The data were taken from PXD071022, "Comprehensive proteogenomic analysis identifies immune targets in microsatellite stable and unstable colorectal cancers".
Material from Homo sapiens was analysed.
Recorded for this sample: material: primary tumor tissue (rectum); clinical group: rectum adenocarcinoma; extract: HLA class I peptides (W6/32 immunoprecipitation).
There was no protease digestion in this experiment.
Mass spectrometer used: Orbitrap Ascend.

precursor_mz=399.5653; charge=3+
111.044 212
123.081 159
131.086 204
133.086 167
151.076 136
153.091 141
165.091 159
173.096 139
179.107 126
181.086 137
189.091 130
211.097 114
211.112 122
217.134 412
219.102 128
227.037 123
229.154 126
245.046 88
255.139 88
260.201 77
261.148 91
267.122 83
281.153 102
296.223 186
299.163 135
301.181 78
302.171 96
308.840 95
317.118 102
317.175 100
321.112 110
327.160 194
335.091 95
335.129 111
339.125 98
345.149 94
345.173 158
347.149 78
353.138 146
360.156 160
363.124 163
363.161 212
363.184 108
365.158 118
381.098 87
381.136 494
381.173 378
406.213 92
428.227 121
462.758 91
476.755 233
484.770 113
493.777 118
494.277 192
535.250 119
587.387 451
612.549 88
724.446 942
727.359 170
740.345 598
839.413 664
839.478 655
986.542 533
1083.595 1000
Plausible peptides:
1. LPFDHSRVIL | 99%
PTMs: none
Formula: C56H89N15O14
Matched intensity: 37%
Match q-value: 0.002
Taxon: Homo sapiens
Measured neutral mass: 1195.674 Da
Peak annotations: 360.156 = int. PFD; 476.755 = b8 2+; 484.770 = y8-H2O 2+; 493.777 = y8 2+; 587.387 = y5; 724.446 = y6; 740.345 = int. PFDHSR; 839.478 = y7; 986.542 = y8; 1083.595 = y9